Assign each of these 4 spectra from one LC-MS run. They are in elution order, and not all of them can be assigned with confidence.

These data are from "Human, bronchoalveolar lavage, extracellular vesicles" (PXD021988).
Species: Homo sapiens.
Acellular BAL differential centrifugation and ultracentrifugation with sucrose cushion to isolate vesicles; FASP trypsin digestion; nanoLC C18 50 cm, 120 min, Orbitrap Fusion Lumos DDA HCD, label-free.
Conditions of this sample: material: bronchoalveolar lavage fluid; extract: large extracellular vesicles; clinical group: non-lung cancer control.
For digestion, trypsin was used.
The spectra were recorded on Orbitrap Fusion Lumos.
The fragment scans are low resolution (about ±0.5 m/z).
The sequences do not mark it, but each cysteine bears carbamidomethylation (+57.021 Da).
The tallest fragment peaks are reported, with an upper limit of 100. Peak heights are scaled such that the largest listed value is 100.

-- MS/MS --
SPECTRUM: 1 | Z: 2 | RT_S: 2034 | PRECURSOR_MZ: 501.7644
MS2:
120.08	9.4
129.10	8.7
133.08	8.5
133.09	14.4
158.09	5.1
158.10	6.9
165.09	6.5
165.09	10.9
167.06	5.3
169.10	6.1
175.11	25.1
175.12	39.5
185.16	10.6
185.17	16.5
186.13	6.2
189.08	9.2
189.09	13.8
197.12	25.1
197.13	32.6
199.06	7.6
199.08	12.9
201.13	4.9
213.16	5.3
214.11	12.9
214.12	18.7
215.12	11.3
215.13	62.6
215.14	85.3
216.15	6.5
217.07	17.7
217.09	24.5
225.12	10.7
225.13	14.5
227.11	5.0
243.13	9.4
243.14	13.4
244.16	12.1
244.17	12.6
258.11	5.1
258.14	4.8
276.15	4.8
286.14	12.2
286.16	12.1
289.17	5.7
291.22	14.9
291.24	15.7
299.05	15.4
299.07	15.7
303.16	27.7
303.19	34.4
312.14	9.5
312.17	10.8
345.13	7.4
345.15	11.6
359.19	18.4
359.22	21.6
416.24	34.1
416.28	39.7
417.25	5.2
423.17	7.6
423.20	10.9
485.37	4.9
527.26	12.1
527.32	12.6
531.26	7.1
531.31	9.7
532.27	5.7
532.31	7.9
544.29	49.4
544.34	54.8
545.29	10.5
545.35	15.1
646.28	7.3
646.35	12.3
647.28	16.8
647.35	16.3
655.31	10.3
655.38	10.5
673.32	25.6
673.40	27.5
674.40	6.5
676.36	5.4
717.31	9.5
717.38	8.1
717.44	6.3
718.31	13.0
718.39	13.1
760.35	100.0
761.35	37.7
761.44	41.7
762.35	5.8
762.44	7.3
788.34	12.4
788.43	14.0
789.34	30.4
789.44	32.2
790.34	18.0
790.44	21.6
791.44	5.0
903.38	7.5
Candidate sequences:
1) ELSEQIQR (prob. 0.95)
Elemental formula: C41H71N13O16; Matched intensity: 31%
Assigned peaks: 175.12: y1, 303.19: y2, 416.28: y3, 544.34: y4, 673.40: y5, 760.35: y6, 243.14: b2, 158.10: y1-NH3, 286.14: y2-NH3, 527.32: y4-NH3, 655.38: y5-H2O, 225.13: b2-H2O, 312.17: b3-H2O, 215.14: a2, 417.25: y3 isotope, 545.29: y4 isotope, 674.40: y5 isotope, 761.35: y6 isotope

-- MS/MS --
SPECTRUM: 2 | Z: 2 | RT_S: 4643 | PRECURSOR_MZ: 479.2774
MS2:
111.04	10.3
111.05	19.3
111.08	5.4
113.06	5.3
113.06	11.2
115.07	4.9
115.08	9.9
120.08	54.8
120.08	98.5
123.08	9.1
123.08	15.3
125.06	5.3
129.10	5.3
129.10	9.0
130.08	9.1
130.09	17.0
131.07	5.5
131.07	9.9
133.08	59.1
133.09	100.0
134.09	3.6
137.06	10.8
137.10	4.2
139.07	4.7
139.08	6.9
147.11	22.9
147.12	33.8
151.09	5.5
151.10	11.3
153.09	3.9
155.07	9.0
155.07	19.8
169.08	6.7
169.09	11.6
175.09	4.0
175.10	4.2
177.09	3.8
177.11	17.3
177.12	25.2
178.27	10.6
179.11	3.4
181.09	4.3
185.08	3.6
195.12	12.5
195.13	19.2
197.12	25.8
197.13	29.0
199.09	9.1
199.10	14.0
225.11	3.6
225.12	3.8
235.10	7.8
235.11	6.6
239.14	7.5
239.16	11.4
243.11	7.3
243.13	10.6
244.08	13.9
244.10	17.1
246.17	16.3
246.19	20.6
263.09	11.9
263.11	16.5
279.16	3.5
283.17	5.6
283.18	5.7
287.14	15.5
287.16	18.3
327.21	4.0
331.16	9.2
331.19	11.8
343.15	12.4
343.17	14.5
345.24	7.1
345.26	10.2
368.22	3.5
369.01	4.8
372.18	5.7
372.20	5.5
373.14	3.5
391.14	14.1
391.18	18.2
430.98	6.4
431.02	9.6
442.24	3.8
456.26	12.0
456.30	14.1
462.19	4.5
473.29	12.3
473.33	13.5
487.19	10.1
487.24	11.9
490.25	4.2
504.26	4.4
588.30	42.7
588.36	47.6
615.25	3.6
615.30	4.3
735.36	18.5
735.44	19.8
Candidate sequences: no reliable match

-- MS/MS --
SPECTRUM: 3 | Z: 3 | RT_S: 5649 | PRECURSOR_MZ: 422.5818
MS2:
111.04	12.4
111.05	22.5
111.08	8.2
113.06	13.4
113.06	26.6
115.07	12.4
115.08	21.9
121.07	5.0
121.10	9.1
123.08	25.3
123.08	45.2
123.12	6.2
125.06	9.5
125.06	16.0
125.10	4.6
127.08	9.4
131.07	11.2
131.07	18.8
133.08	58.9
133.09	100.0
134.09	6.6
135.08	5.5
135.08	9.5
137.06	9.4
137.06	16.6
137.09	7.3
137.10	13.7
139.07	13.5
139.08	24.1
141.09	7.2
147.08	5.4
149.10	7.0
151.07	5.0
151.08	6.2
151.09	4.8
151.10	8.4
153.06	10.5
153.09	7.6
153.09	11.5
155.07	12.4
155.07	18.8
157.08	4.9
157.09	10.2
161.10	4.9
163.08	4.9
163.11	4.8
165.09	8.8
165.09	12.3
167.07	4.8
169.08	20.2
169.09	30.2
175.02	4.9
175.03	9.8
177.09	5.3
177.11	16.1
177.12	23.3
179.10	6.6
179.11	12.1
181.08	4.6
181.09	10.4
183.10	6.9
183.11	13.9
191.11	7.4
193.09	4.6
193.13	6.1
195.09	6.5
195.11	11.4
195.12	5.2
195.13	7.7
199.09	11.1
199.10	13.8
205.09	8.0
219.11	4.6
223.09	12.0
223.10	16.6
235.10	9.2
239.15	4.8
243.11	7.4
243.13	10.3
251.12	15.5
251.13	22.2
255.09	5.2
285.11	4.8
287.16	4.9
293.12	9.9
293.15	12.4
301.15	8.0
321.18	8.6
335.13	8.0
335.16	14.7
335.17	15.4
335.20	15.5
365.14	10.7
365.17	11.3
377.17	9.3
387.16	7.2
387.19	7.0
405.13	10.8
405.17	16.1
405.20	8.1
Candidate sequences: unidentified

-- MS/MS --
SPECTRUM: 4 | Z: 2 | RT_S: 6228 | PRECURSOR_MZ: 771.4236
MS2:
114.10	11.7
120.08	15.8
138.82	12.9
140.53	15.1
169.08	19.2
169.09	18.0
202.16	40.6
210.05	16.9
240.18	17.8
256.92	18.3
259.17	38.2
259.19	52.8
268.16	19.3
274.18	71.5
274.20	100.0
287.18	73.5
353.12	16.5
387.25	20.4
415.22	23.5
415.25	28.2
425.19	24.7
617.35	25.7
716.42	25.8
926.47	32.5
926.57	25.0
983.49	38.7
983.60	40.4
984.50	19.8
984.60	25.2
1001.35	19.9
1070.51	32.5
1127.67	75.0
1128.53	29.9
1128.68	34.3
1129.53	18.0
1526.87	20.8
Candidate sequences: unknown